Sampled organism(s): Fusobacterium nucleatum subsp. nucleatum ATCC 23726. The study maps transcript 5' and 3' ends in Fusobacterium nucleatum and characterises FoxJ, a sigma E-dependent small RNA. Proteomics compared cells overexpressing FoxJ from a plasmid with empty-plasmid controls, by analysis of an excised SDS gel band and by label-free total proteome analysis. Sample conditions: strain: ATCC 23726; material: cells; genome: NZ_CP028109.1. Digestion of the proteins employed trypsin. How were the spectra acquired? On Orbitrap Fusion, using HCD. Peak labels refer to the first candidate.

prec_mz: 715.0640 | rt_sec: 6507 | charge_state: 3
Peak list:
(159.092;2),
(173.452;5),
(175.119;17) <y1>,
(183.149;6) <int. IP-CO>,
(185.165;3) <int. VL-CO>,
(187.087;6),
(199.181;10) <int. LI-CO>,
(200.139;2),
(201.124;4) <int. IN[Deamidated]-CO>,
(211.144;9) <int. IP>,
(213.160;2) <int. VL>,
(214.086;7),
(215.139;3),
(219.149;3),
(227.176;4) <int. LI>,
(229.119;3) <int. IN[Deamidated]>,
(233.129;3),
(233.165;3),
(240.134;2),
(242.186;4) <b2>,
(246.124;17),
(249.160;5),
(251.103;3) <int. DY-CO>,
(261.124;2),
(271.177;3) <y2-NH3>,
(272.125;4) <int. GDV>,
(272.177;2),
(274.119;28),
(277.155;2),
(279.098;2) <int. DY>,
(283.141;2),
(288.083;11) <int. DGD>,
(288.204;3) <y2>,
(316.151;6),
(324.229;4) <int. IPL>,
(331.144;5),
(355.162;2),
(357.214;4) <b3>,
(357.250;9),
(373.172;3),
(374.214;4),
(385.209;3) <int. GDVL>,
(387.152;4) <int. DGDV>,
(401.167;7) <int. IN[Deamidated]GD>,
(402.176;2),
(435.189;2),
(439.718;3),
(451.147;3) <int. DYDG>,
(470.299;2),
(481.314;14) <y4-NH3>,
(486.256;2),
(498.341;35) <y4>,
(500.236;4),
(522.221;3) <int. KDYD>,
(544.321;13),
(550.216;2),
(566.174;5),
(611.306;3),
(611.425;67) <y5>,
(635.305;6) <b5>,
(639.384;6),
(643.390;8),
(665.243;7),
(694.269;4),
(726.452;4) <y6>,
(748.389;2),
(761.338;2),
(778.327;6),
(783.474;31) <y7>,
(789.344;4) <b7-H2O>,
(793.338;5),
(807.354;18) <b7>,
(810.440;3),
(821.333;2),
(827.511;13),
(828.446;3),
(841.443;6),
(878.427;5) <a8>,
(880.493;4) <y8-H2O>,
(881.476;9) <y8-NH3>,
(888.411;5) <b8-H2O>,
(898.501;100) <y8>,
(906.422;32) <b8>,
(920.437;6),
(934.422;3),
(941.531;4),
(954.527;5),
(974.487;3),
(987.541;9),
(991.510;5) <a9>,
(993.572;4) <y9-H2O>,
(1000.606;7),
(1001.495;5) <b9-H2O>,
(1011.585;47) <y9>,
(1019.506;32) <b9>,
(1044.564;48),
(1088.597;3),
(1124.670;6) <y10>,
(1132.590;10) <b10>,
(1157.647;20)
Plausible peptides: {"IKDYDGDVLIIN[Deamidated]GDIPLIR": "confident, 99%"}
Mods: deamidation on N12 | Precursor error: +6.0 ppm | Intensity explained: 63% | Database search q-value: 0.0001 | Source protein: Bifunctional protein GlmU (glmU, Q8RHM3) | Position in protein: 87-105 | Organism: Fusobacterium nucleatum | Order not shown by the fragments: I1-K2, Y4-D5, G6-D7, P16-L17